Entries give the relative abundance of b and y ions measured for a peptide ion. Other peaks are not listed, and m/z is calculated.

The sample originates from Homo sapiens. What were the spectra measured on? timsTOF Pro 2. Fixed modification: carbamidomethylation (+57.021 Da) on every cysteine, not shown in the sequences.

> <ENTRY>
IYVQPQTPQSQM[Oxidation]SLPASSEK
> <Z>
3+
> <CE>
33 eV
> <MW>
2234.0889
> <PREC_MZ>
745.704
#M/Z	INTENSITY	Annotation
277.15	409	b2
363.19	350	y3
376.22	440	b3
450.22	483	y4
504.28	392	b4
547.26	211	y10++
590.78	70	y11++
601.33	239	b5
618.31	999	y6
703.34	873	y13++
729.39	215	b6
753.86	246	y14++
818.43	266	y8
830.44	220	b7
866.41	359	y16++
965.46	242	y9
1055.55	263	b9
1180.55	242	y11
1405.66	213	y13

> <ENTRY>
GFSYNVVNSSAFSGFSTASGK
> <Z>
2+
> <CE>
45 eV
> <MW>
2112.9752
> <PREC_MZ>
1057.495
#M/Z	INTENSITY	Annotation
291.17	759	y3
292.13	952	b3
455.19	439	b4
463.25	669	y5
550.28	941	y6
569.24	999	b5
668.30	575	b6
697.35	105	y7
754.37	507	y8
767.37	607	b7
841.41	429	y9
881.42	434	b8
988.47	267	y10
1059.51	753	y11
1146.54	649	y12
1347.62	622	y14
1446.69	314	y15

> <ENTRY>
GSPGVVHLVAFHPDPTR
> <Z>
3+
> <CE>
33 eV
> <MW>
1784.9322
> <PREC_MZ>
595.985
#M/Z	INTENSITY	Annotation
373.22	712	y3
374.21	396	b8++
398.20	377	b5
470.74	658	y8++
497.27	316	b6
585.30	999	y5
645.34	954	y11++
694.88	434	y12++
722.36	440	y6
747.41	96	b8
772.92	77	y14++
806.42	402	b16++
821.45	696	y15++
869.43	252	y7
917.52	313	b10
940.46	290	y8
1039.53	326	y9
1152.62	128	y10

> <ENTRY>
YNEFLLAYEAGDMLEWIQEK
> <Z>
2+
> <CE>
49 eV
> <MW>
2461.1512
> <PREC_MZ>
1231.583
#M/Z	INTENSITY	Annotation
276.16	838	y2
278.11	999	b2
404.21	901	y3
517.30	545	y4
667.31	568	b5
780.39	350	b6
832.42	471	y6
851.43	700	b7
1014.49	718	b8
1248.59	241	y10
1448.67	281	y12

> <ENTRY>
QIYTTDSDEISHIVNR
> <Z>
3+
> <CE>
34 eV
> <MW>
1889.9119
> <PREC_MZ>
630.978
#M/Z	INTENSITY	Annotation
242.15	264	b2
363.21	941	y6++
388.23	359	y3
501.31	999	y4
585.30	619	y10++
638.37	677	y5
642.81	741	y11++
693.34	745	y12++
725.41	637	y6
743.86	633	y13++
825.39	728	y14++
838.49	240	y7
967.53	254	y8
1082.56	379	y9
1169.59	437	y10
1284.62	376	y11
1385.67	213	y12

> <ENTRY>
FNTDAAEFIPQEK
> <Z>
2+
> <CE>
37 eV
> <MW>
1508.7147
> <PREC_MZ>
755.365
#M/Z	INTENSITY	Annotation
262.12	464	b2
363.17	412	b3
478.19	386	b4
501.27	999	y4
549.23	623	b5
614.35	340	y5
620.27	412	b6
749.31	830	b7
761.42	386	y6
890.46	597	y7
896.38	311	b8
961.50	165	y8
1009.46	444	b9
1032.54	253	y9
1147.56	285	y10
1234.57	162	b11
1248.61	324	y11
1363.62	308	b12

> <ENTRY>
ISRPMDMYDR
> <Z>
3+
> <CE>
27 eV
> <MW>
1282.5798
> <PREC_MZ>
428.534
#M/Z	INTENSITY	Annotation
350.68	336	b6++
357.22	237	b3
416.20	436	b7++
453.21	245	y3
464.19	474	y7++
542.24	489	y8++
584.25	638	y4
585.32	130	b5
585.76	999	y9++
699.28	277	y5
700.34	325	b6
830.32	235	y6
927.37	170	y7

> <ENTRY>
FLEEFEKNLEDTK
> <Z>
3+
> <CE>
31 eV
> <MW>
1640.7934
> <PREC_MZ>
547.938
#M/Z	INTENSITY	Annotation
248.16	414	y2
363.19	254	y3
488.75	524	y8++
492.23	276	y4
562.29	463	y9++
605.31	218	y5
666.31	126	b5
691.33	999	y11++
719.36	285	y6
747.87	901	y12++
748.35	319	b12++
795.36	346	b6
847.45	239	y7
976.49	279	y8
1123.56	175	y9
1252.61	325	y10

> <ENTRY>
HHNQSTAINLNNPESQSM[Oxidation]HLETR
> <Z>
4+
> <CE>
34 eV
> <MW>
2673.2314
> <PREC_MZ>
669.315
#M/Z	INTENSITY	Annotation
259.12	837	b4++
276.17	613	y2
388.68	362	b7++
389.17	369	b3
405.21	433	y3
502.24	782	b9++
517.23	417	b4
518.29	379	y4
604.26	417	b5
615.80	599	b11++
617.28	619	y10++
655.35	532	y5
665.81	999	y11++
672.82	613	b12++
705.31	349	b6
722.83	478	y12++
776.34	227	b7
779.85	413	y13++
836.39	291	y14++
889.42	264	y7
889.43	325	b8
893.41	549	y15++
1003.47	732	b9
1017.48	230	y8
1036.00	142	y18++
1230.60	457	b11
1233.55	37	y10
1330.61	427	y11

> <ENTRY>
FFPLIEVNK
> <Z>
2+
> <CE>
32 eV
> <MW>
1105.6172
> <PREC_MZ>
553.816
#M/Z	INTENSITY	Annotation
261.16	565	y2
295.14	240	b2
360.22	347	y3
489.27	592	y4
602.35	850	y5
618.36	235	b5
715.43	999	y6
812.49	762	y7
959.56	204	y8

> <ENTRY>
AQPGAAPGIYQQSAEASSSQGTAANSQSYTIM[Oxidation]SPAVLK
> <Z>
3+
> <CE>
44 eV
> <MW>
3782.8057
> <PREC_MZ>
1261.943
#M/Z	INTENSITY	Annotation
297.16	150	b3
359.27	999	y3
425.21	885	b5
496.25	120	b6
614.39	718	y6
650.33	796	b8
720.87	580	y13++
761.42	969	y7
763.41	508	b9
777.90	873	y14++
926.47	281	b10
927.97	885	y18++
975.55	539	y9
1079.03	891	y21++
1158.06	838	y23++
1469.70	610	b15
1554.78	515	y14
1627.77	640	b17

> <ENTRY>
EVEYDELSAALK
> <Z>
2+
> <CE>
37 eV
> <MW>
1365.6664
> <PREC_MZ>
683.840
#M/Z	INTENSITY	Annotation
260.20	880	y2
331.23	861	y3
358.16	572	b3
402.27	999	y4
489.30	421	y5
602.39	769	y6
731.43	717	y7
846.46	598	y8
1009.52	552	y9
1138.56	762	y10